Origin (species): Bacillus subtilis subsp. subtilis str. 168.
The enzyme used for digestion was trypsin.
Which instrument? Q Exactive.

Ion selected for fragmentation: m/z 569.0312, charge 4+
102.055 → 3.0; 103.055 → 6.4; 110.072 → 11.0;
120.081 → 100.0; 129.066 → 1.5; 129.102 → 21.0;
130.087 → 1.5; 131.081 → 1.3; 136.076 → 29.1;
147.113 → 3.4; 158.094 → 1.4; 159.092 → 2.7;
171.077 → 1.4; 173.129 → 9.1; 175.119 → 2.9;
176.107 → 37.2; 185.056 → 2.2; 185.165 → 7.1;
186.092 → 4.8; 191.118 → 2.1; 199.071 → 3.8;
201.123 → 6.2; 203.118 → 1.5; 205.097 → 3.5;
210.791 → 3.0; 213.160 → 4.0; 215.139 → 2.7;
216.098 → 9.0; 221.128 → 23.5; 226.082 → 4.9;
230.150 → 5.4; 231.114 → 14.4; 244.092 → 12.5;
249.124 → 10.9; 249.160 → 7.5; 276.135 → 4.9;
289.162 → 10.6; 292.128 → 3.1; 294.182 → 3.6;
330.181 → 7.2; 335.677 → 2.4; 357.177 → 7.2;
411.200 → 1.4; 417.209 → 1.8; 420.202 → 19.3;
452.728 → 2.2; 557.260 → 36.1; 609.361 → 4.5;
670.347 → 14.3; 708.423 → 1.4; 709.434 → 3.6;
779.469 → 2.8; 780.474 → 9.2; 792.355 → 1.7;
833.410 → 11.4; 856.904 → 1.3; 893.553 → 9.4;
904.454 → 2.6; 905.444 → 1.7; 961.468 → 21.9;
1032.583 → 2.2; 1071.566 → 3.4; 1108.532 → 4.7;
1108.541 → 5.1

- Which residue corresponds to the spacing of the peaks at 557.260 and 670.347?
  A gap of 113.087 fits leucine or isoleucine (L/I), residue mass 113.084.

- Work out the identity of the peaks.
  175.12 [y1 +R], 289.16 [y3 +GG], 420.20 [y4 +M], 557.26 [y5 +H], 670.35 [y6 +L], 335.68 [y6^2], 833.41 [y7 +Y], 417.21 [y7^2], 904.45 [y8 +A], 452.73 [y8^2], 961.47 [y9 +G], 1108.53 [y10 +F], 792.36 [y15^2], 249.12 [b2 +FT], 158.09 [y1-NH3], 231.11 [b2-H2O], 330.18 [b3-H2O], 221.13 [a2], 129.07 [int(GA)], 173.13 [int(TV-CO)], 185.17 [int(VL-CO)], 201.12 [int(TV)], 205.10 [int(FG)], 213.16 [int(VL)], 215.14 [int(LT)], 230.15 [int(TK)], 276.14 [int(AFG)], 292.13 [int(GAY)], 110.07 [imm H], 120.08 [imm F], 136.08 [imm Y]

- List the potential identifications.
  FTVLTKDDSSAFGAYLHMGGR
Chance of being right: 99%

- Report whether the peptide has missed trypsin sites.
  1, on the C-terminal side of K6.

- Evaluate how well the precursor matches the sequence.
  m/z calculated: 569.0309. Resulting error: +0.5 ppm.

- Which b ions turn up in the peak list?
  b2.

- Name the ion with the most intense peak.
  Peak m/z 120.081 -> imm F: the immonium ion of phenylalanine.